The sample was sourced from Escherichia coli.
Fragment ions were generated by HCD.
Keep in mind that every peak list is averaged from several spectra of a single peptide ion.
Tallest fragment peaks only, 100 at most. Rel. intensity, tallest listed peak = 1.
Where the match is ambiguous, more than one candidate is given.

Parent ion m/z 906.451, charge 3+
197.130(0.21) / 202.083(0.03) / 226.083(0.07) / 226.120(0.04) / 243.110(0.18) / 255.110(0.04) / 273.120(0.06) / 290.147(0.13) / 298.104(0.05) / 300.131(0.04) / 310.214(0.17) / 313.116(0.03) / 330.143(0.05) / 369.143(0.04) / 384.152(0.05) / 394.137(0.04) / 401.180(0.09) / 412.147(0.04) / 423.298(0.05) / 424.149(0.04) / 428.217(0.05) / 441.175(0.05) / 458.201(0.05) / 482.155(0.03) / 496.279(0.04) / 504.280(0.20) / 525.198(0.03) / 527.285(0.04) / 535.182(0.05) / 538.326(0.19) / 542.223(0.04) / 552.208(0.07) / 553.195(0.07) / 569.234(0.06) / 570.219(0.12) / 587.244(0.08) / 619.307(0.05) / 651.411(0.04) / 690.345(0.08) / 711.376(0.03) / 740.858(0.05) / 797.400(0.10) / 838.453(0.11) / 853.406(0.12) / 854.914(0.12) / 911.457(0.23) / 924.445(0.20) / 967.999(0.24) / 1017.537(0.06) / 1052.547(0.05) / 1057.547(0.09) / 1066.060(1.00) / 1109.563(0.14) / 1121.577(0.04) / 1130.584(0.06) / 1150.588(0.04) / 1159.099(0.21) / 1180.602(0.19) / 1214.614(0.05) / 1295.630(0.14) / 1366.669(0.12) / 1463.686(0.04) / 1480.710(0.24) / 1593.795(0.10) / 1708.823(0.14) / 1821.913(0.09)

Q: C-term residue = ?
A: Arginine [R].

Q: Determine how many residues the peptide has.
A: 26 residues long.

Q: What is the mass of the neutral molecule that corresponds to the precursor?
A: From (m/z − 1.00728) × 3 we get 2716.331 Da.

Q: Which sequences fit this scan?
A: ASNQGEPVILDINADAGKAYADTVER (99%)

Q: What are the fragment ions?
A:
197.13  PV internal
202.08  SN internal
243.11  NQ internal
255.11  b3-H2O
273.12  b3
300.13  NQG internal
310.21  PVI internal
330.14  SNQ internal
384.15  b4-NH3
401.18  b4
423.30  PVIL internal
441.18  b5-NH3
458.20  b5
504.28  y4
538.33  PVILD internal
569.23  b6-H2O
570.22  b6-NH3
587.24  b6
619.31  y5
651.41  PVILDI internal
690.35  y6
740.86  y14^2+
797.40  y15^2+
853.41  y7
854.91  y16^2+
911.46  y17^2+
924.45  y8
968.00  y18^2+
1017.54  y19^2+
1052.55  y9
1057.55  y20-NH3^2+
1066.06  y20^2+
1109.56  y10
1121.58  y21-H2O^2+
1130.58  y21^2+
1150.59  y22-NH3^2+
1159.10  y22^2+
1180.60  y11
1214.61  y23-NH3^2+
1295.63  y12
1366.67  y13
1463.69  y14-NH3
1480.71  y14
1593.80  y15
1708.82  y16
1821.91  y17

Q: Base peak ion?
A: You are looking at y20^2+ at m/z 1066.060, which corresponds to the last 20 residues (PVILDINADAGKAYADTVER), charge 2+.